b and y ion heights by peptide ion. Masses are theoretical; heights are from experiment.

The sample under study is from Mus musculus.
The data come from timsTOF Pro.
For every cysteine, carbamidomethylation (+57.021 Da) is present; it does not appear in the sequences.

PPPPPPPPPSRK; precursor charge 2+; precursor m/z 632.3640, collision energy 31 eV
BEGIN PEAKS
875.51, 1.00 y8
584.35, 0.79 y5
1069.62, 0.74 y10
972.56, 0.72 y9
487.30, 0.70 y4
681.40, 0.45 y6
389.22, 0.38 b4
778.46, 0.19 y7
END PEAKS

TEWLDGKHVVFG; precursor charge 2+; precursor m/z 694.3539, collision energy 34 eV
BEGIN PEAKS
858.45, 1.00 y8
558.30, 0.61 y5
417.18, 0.60 b3
702.31, 0.41 b6
322.18, 0.40 y3
645.29, 0.39 b5
971.53, 0.36 y9
967.46, 0.32 b8
743.42, 0.17 y7
1066.53, 0.17 b9
END PEAKS

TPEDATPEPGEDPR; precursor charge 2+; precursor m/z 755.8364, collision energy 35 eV
BEGIN PEAKS
997.46, 1.00 y9
443.18, 0.96 b4
896.41, 0.83 y8
514.21, 0.78 b5
938.41, 0.73 b9
841.36, 0.62 b8
670.32, 0.59 y6
799.36, 0.41 y7
615.26, 0.24 b6
1068.50, 0.24 y10
328.15, 0.12 b3
END PEAKS

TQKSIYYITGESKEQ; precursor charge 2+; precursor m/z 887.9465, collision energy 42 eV
BEGIN PEAKS
558.32, 1.00 b5
884.45, 0.96 b7
721.39, 0.89 b6
491.25, 0.87 y4
778.36, 0.80 y7
620.29, 0.78 y5
677.31, 0.78 y6
891.44, 0.78 y8
445.24, 0.71 b4
404.21, 0.60 y3
997.54, 0.53 b8
1054.51, 0.44 y9
1098.58, 0.40 b9
END PEAKS